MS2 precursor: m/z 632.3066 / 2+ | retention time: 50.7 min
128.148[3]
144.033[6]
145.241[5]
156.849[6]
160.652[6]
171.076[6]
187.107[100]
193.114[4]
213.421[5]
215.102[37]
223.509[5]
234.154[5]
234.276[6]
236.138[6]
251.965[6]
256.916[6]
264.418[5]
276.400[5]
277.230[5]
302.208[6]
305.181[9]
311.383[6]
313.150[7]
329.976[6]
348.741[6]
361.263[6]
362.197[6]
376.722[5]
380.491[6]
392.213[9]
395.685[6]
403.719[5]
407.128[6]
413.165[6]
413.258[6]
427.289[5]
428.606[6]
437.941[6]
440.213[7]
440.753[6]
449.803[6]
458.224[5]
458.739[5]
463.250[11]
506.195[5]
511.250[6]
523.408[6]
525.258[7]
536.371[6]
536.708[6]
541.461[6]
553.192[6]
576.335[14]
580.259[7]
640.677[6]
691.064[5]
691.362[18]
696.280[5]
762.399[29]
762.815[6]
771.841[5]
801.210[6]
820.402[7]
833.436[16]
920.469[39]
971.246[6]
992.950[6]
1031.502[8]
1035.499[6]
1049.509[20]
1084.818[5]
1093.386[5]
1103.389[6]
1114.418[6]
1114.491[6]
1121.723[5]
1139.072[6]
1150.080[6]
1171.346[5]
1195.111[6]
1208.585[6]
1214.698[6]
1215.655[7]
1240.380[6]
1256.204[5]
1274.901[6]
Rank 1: DVESAADLASASK
ID confidence: confident
Other contenders: none close
Calculated mass: 1262.5990 Da
Mass error: -0.3 ppm
Explained intensity: 44%
Backbone bonds with an ion: 9 of 12
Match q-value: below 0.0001
Residues whose order the peaks leave open: D1-V2, A11-K13
Labelled peaks:
187.107,a2
215.102,b2
305.181,y3
392.213,y4
413.165,b4-H2O
463.250,y5
525.258,y11²⁺
576.335,y6
691.362,y7
762.399,y8
833.436,y9
920.469,y10
1031.502,y11-H2O
1049.509,y11

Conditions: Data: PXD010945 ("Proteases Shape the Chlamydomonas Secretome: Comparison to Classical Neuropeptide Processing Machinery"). The sample material stems from Chlamydomonas reinhardtii. Experimental condition: material: soluble secretome of mating gametes; extract: SDS-PAGE gel slice, tryptic digest. The protease used was trypsin. Acquisition instrument: Orbitrap Fusion.